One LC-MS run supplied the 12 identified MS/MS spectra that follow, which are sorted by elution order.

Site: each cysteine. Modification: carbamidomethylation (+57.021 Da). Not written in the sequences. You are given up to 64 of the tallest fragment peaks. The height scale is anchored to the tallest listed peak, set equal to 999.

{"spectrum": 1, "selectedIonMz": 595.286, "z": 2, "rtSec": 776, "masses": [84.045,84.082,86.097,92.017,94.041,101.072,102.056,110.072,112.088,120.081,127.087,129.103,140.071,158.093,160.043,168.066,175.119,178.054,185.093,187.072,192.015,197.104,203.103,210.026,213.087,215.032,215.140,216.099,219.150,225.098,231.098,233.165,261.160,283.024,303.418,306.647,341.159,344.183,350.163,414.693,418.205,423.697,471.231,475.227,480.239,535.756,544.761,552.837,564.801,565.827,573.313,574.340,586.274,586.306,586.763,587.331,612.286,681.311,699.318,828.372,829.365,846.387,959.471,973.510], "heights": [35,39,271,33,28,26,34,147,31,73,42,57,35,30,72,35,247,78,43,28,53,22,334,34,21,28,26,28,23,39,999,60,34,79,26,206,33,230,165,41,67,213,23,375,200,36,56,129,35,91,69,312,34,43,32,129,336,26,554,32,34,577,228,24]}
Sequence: TEIFSHGGGER
Chance of being right: 0.99
Other candidates: none
Fragment assignments: 231.098 = b2 | 846.387 = y8 | 699.318 = y7 | 475.227 = y5 | 612.286 = y6 | 203.103 = a2 | 86.097 = Imm-L/I | 175.119 = y1 | 344.183 = b3 | 959.471 = y9 | 423.697 = y8++ | 306.647 = y6++ | 480.239 = y9++ | 350.163 = y7++ | 110.072 = Imm-H | 120.081 = Imm-F | 418.205 = y4 | 233.165 = int(IF-CO) | 544.761 = y10++ | 414.693 = y8-H2O++ | 225.098 = int(SH) | 535.756 = y10-H2O++ | 84.045 = Imm-E-H2O | 261.160 = int(IF) | 102.056 = Imm-E | 586.274 = precursor-H2O++ | 829.365 = y8-NH3 | 341.159 = y7-H2O++ | 828.372 = y8-H2O | 112.088 = Imm-R-NH3 | 158.093 = y1-NH3 | 187.072 = int(GE) | 681.311 = y7-H2O | 471.231 = y9-H2O++ | 197.104 = int(SH-CO) | 213.087 = b2-H2O

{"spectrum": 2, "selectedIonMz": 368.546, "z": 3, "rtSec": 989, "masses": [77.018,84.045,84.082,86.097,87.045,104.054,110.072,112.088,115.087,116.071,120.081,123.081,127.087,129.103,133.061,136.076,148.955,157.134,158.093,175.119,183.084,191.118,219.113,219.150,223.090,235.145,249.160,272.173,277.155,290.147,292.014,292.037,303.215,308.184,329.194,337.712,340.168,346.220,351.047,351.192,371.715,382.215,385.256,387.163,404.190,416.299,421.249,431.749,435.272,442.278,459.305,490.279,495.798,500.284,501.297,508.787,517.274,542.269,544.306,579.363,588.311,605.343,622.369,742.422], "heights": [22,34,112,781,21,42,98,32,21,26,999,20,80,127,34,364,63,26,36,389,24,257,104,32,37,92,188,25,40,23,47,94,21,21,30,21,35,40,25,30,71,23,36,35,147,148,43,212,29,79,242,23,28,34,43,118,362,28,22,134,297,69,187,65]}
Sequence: VYVGGKDIPR
Chance of being right: 0.99
Other candidates: none
Fragment assignments: 86.097 = Imm-L/I | 175.119 = y1 | 136.076 = Imm-Y | 84.082 = Imm-K-NH3 | 235.145 = a2 | 371.715 = y7++ | 742.422 = y7 | 421.249 = y8++ | 158.093 = y1-NH3 | 385.256 = y3 | 500.284 = y4 | 112.088 = Imm-R-NH3 | 272.173 = y2

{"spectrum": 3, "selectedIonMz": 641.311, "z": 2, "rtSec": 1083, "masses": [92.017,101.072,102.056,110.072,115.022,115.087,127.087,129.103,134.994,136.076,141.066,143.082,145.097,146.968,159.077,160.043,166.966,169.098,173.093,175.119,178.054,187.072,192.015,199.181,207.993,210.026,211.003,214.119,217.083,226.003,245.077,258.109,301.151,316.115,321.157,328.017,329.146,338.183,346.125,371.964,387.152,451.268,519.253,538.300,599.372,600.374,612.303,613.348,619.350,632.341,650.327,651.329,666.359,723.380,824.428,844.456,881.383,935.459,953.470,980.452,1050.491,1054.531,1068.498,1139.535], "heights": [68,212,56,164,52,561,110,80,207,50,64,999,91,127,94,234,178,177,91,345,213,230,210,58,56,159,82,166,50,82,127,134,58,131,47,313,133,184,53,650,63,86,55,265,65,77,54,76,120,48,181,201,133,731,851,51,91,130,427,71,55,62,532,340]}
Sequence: AAADETGQSLYR
Chance of being right: 0.99
Other candidates: none
Fragment assignments: 143.082 = b2 | 824.428 = y7 | 723.380 = y6 | 115.087 = a2 | 1068.498 = y9 | 953.470 = y8 | 175.119 = y1 | 1139.535 = y10 | 538.300 = y4 | 187.072 = int(AD) | 101.072 = Imm-Q | 338.183 = y2 | 214.119 = b3 | 258.109 = int(AAD) | 329.146 = b4 | 666.359 = y5 | 316.115 = int(ADE) | 935.459 = y8-H2O | 245.077 = int(DE) | 159.077 = int(TG) | 451.268 = y3 | 141.066 = int(TG-H2O) | 387.152 = int(AADE) | 301.151 = a4 | 102.056 = Imm-E | 1050.491 = y9-H2O | 346.125 = int(DET) | 136.076 = Imm-Y | 217.083 = int(DE-CO) | 321.157 = y2-NH3

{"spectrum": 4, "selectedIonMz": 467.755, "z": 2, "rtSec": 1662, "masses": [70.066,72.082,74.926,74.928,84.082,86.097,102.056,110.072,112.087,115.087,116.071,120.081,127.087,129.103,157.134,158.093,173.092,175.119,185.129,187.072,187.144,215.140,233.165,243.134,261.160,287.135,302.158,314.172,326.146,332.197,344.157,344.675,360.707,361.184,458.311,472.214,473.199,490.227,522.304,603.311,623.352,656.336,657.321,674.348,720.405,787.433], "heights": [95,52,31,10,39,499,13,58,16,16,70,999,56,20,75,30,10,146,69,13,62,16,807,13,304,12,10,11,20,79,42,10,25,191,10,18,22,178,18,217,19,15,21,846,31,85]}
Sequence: FLALEGER
Chance of being right: 0.99
Other candidates: none
Fragment assignments: 120.081 = Imm-F | 674.348 = y6 | 233.165 = a2 | 86.097 = Imm-L/I | 261.160 = b2 | 603.311 = y5 | 361.184 = y3 | 490.227 = y4 | 175.119 = y1 | 787.433 = y7 | 332.197 = b3 | 157.134 = int(LA-CO) | 185.129 = int(LA) | 344.157 = y3-NH3 | 158.093 = y1-NH3 | 473.199 = y4-NH3 | 657.321 = y6-NH3 | 472.214 = y4-H2O | 112.087 = Imm-R-NH3 | 215.140 = int(LE-CO) | 656.336 = y6-H2O | 187.072 = int(EG) | 102.056 = Imm-E | 243.134 = int(LE) | 287.135 = y2-NH3 | 314.172 = int(ALE) | 302.158 = y5++

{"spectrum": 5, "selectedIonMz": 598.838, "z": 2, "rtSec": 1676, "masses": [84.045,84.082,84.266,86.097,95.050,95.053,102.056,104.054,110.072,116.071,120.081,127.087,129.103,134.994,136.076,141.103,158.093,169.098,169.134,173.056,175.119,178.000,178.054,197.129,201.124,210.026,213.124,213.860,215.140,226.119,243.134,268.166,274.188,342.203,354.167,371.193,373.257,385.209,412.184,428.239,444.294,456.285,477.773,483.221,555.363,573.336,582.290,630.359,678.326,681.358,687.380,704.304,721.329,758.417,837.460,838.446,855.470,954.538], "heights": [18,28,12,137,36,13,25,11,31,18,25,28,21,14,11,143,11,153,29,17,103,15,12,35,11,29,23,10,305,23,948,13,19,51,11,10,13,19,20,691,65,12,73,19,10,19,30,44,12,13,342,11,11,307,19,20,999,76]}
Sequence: LEVPAGGEAVVR
Chance of being right: 0.99
Other candidates: none
Fragment assignments: 855.470 = y9 | 243.134 = b2 | 428.239 = y9++ | 687.380 = y7 | 758.417 = y8 | 215.140 = a2 | 169.098 = int(PA) | 141.103 = int(PA-CO) | 86.097 = Imm-L/I | 175.119 = y1 | 954.538 = y10 | 477.773 = y10++ | 444.294 = y4 | 342.203 = b3 | 630.359 = y6 | 197.129 = int(VP) | 169.134 = int(VP-CO) | 102.056 = Imm-E | 226.119 = int(PAG) | 412.184 = int(PAGGE) | 838.446 = y9-NH3 | 483.221 = int(PAGGEA) | 837.460 = y9-H2O | 274.188 = y2 | 573.336 = y5 | 84.045 = Imm-E-H2O | 268.166 = int(VPA) | 373.257 = y3 | 158.093 = y1-NH3

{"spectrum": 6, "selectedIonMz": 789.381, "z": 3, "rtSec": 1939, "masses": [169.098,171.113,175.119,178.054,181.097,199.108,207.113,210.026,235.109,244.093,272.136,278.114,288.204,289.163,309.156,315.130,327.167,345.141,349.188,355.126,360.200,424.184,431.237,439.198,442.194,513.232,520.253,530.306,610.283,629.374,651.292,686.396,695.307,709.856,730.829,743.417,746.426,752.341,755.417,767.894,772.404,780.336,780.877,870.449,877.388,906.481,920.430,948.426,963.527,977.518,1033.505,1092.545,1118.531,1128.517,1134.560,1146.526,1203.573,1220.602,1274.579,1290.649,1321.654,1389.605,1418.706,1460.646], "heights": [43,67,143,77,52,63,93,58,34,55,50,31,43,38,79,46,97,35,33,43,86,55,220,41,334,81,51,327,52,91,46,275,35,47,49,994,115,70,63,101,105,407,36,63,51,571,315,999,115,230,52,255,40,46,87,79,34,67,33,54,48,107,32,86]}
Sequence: SFERMEPAPTQDAYGGVVAANR
Chance of being right: 0.99
Other candidates: none
Fragment assignments: 948.426 = b8 | 743.417 = y8 | 906.481 = y9 | 780.336 = b6 | 442.194 = int(PTQD) | 530.306 = y5 | 920.430 = a8 | 686.396 = y7 | 1092.545 = y11 | 977.518 = y10 | 431.237 = y4 | 175.119 = y1 | 1389.605 = b12 | 327.167 = int(PTQ) | 207.113 = a2 | 629.374 = y6 | 360.200 = y3 | 1460.646 = b13 | 513.232 = int(PTQDA) | 1146.526 = b10 | 309.156 = int(PTQ-H2O) | 752.341 = a6 | 1220.602 = y12 | 171.113 = int(VA) | 199.108 = int(PT) | 244.093 = int(QD) | 181.097 = int(PT-H2O) | 610.283 = int(PAPTQD) | 877.388 = b7 | 520.253 = b4 | 272.136 = y2-NH3 | 730.829 = b13++ | 1321.654 = y13 | 709.856 = y14++ | 1128.517 = b10-H2O | 315.130 = int(QDA) | 651.292 = b5 | 169.098 = int(PA) | 439.198 = b7++ | 1118.531 = a10 | 289.163 = y2 | 695.307 = b12++ | 345.141 = int(TQD) | 235.109 = b2 | 1203.573 = y12-NH3 | 1274.579 = b11 | 1418.706 = y14 | 278.114 = int(YGG)

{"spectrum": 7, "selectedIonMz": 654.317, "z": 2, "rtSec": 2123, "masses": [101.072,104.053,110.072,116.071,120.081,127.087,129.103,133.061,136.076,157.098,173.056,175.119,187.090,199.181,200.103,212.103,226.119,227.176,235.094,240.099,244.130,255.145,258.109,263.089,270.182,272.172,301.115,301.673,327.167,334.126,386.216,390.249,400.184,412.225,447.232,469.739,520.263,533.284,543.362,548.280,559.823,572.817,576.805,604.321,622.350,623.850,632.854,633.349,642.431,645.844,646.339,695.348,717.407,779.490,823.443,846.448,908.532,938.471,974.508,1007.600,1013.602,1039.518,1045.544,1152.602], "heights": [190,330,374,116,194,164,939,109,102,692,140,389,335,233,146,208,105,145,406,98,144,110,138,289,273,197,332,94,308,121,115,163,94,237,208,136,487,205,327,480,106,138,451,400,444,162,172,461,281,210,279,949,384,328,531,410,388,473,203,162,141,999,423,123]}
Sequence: MMAQELAFNPR
Chance of being right: 0.99
Other candidates: none
Fragment assignments: 1045.544 = y9 | 846.448 = y7 | 235.094 = a2 | 604.321 = y5 | 175.119 = y1 | 717.407 = y6 | 104.053 = Imm-M | 263.089 = b2 | 533.284 = y4 | 974.508 = y8 | 272.172 = y2 | 120.081 = Imm-F | 101.072 = Imm-Q | 334.126 = b3 | 386.216 = y3 | 255.145 = y2-NH3

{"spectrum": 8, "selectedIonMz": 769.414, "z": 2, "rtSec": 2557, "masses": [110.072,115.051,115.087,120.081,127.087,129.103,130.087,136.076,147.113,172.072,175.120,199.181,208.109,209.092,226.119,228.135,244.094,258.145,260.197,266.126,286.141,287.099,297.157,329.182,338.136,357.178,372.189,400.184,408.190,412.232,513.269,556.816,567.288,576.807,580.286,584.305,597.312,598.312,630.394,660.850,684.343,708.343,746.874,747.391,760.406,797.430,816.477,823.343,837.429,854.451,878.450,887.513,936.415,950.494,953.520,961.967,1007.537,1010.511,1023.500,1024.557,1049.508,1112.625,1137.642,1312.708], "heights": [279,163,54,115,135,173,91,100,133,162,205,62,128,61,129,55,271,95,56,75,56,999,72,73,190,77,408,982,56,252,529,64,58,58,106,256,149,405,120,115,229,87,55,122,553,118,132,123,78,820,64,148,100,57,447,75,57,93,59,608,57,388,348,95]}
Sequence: QPEAPQAWGLVVSR
Chance of being right: 0.90
Other candidates: none
Fragment assignments: 760.406 = precursor-H2O++ | 1112.625 = y10 | 175.120 = y1 | 338.136 = b3-NH3 | 887.513 = y8 | 816.477 = y7 | 226.119 = b2 | 208.109 = b2-H2O | 630.394 = y6 | 1312.708 = y12 | 556.816 = y10++ | 209.092 = b2-NH3 | 408.190 = b4-H2O

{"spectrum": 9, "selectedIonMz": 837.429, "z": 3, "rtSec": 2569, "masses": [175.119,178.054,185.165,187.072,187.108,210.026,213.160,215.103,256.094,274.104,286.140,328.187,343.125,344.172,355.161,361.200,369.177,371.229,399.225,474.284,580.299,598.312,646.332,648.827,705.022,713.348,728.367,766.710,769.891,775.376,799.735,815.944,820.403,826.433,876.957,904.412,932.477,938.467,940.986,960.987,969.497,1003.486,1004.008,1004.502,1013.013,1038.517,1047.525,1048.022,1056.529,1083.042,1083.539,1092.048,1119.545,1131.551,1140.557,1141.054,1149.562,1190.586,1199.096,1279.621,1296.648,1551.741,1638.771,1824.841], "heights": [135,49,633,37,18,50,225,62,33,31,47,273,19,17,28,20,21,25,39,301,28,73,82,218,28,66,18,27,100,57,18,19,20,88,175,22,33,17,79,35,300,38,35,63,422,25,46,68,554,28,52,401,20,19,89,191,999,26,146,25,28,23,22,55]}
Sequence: IVDASSGQTLLEHRVEEGDIWR
Chance of being right: 0.99
Other candidates: none
Fragment assignments: 1149.562 = y20++ | 185.165 = a2 | 1056.529 = y18++ | 1013.013 = y17++ | 1092.048 = y19++ | 474.284 = y3 | 969.497 = y16++ | 328.187 = b3 | 213.160 = b2 | 648.827 = y10++ | 1141.054 = y20-NH3++ | 876.957 = y14++ | 1199.096 = y21++ | 175.119 = y1 | 769.891 = y12++ | 1140.557 = y20-H2O++ | 826.433 = y13++ | 646.332 = y5 | 940.986 = y15++ | 1048.022 = y18-NH3++ | 713.348 = y11++ | 1004.502 = y17-NH3++ | 215.103 = int(VD) | 775.376 = y6 | 1083.539 = y19-NH3++ | 286.140 = int(VDA) | 1047.525 = y18-H2O++ | 399.225 = b4 | 1003.486 = y8 | 187.072 = int(DA) | 1004.008 = y17-H2O++ | 960.987 = y16-NH3++ | 932.477 = y15-NH3++ | 256.094 = int(DAS-H2O) | 274.104 = int(DAS) | 580.299 = y9++ | 1083.042 = y19-H2O++ | 1296.648 = y10 | 766.710 = y20+++ | 1190.586 = y21-NH3++ | 371.229 = a4 | 1279.621 = y10-NH3 | 904.412 = y7 | 361.200 = y2 | 187.108 = int(VD-CO) | 799.735 = y21+++ | 728.367 = y19+++ | 344.172 = y2-NH3

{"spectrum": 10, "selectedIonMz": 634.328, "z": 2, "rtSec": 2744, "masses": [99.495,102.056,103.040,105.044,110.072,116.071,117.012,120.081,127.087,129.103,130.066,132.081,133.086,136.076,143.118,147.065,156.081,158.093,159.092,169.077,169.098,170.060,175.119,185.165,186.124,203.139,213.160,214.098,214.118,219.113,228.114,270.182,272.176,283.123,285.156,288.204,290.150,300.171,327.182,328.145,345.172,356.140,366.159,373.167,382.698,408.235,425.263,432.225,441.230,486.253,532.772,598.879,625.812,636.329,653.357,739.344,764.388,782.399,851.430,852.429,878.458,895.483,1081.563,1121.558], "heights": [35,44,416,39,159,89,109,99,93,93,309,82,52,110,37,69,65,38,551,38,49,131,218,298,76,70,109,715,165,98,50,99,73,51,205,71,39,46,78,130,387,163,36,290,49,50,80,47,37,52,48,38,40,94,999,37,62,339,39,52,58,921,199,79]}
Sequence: WWLEPMHLR
Chance of being right: 0.99
Other candidates: none
Fragment assignments: 653.357 = y5 | 895.483 = y7 | 159.092 = Imm-W | 345.172 = a2 | 782.399 = y6 | 373.167 = b2 | 175.119 = y1 | 1081.563 = y8 | 110.072 = Imm-H | 636.329 = y5-NH3 | 425.263 = y3 | 327.182 = y5++ | 272.176 = int(WL-CO) | 288.204 = y2 | 764.388 = y6-H2O | 878.458 = y7-NH3 | 486.253 = b3 | 408.235 = y3-NH3 | 382.698 = y6-H2O++ | 532.772 = y8-NH3++ | 300.171 = int(WL) | 102.056 = Imm-E | 625.812 = precursor-NH3++ | 158.093 = y1-NH3 | 366.159 = int(PMH)

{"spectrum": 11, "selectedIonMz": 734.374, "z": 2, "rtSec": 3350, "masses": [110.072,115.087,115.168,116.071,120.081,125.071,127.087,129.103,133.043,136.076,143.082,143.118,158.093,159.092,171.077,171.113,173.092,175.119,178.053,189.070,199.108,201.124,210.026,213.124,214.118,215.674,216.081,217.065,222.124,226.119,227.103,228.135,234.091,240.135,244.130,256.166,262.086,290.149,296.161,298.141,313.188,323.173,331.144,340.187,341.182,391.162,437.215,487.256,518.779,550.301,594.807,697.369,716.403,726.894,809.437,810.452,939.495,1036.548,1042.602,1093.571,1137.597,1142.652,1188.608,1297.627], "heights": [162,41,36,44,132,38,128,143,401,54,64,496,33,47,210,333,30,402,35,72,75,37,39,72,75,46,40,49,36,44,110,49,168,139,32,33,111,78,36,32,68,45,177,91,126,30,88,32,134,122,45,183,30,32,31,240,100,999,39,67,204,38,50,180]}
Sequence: AVCTPELFLFDR
Chance of being right: 0.99
Other candidates: none
Fragment assignments: 1036.548 = y8 | 143.118 = a2 | 175.119 = y1 | 133.043 = Imm-C(cam) | 171.113 = b2 | 810.452 = y6 | 1137.597 = y9 | 697.369 = y5 | 1297.627 = y10 | 331.144 = b3 | 234.091 = int(CT-CO) | 518.779 = y8++ | 120.081 = Imm-F | 550.301 = y4 | 262.086 = int(CT) | 227.103 = int(PE) | 939.495 = y7 | 340.187 = int(PEL) | 437.215 = y3 | 290.149 = y2 | 199.108 = int(TP) | 158.093 = y1-NH3 | 487.256 = int(PELF)

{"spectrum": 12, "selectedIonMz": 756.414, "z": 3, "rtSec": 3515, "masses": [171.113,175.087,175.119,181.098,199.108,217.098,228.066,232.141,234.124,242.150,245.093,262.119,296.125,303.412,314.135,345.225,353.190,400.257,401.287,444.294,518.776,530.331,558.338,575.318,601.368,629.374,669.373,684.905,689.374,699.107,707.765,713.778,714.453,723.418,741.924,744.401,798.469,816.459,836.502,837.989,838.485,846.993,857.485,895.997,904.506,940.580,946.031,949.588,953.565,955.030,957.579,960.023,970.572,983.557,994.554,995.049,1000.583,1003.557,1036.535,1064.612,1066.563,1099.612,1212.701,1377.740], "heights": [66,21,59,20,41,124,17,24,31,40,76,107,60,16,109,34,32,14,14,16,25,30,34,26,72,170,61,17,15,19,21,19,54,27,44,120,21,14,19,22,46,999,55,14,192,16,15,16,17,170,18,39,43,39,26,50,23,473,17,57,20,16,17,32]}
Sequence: FNPTDPINRLELLDANVIGR
Chance of being right: 0.99
Other candidates: none
Fragment assignments: 846.993 = y15++ | 1003.557 = y18++ | 904.506 = y16++ | 629.374 = y6 | 955.030 = y17++ | 744.401 = y7 | 314.135 = int(PTD) | 262.119 = b2 | 245.093 = b2-NH3 | 171.113 = int(IG) | 669.373 = y18+++ | 296.125 = int(PTD-H2O) | 175.119 = y1 | 857.485 = y8 | 995.049 = y18-NH3++ | 838.485 = y15-NH3++ | 741.924 = y13++ | 970.572 = y9 | 199.108 = int(PT) | 345.225 = y3 | 558.338 = y5 | 234.124 = a2 | 723.418 = int(PINRLE) | 994.554 = y18-H2O++ | 232.141 = y2 | 837.989 = y15-H2O++ | 798.469 = y14++ | 181.098 = int(PT-H2O) | 684.905 = y12++ | 1212.701 = y11 | 1099.612 = y10 | 444.294 = y4 | 946.031 = y17-H2O++ | 895.997 = y16-NH3++

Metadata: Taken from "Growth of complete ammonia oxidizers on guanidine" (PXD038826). Sample: Candidatus Nitrospira inopinata. Proteomics of the comammox bacterium Nitrospira inopinata grown on guanidine or ammonium as sole substrate. The design compares protein expression between the two substrate treatments, with replicate cultures. Enzyme: trypsin. The fragmentation method was HCD, and the measurements were made on Q Exactive HF.